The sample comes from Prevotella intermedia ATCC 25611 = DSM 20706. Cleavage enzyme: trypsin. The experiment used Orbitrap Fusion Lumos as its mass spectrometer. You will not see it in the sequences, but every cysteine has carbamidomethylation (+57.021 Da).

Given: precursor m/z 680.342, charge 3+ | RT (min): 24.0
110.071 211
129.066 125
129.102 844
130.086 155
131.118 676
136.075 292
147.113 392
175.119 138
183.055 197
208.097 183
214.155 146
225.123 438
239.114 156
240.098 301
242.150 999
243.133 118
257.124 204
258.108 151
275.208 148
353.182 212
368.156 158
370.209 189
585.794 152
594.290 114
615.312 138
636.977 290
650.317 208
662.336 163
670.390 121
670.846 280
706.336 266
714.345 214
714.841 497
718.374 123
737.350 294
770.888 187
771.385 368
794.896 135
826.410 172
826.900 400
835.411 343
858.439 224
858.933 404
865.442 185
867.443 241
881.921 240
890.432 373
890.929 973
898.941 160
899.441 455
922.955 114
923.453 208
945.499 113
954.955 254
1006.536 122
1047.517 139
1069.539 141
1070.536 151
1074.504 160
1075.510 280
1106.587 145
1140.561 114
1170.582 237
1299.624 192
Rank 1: LQQQ[Deamidated]LQETGFKGEEM[Oxidation]KK (about even) or LQQQLQ[Deamidated]ETGFKGEEM[Oxidation]KK (about even)
The fragments leave the site open.
Labelled peaks (top candidate): 242.150: b2; 890.929: y15-NH3²⁺; 129.102: y1-H2O; 899.441: y15²⁺; 225.123: b2-NH3; 826.900: y14-NH3²⁺; 147.113: y1; 890.432: y15-H2O²⁺; 835.411: y14²⁺; 737.350: y6; 954.955: y16-NH3²⁺; 867.443: y15-CH4SO²⁺; 1170.582: y10; 714.345: y12²⁺; 353.182: b3-NH3; 650.317: y11²⁺; 257.124: internal QQ; 1299.624: y11; 370.209: b3; 770.888: y13²⁺; 865.442: y7; 826.410: y14-H2O²⁺; 130.086: y1-NH3; 585.794: y10²⁺; 258.108: internal QQ[Deamidated]; 1070.536: y9+i; 275.208: y2; 214.155: a2; 1106.587: y10-CH4SO; 1069.539: y9; 243.133: internal Q[Deamidated]L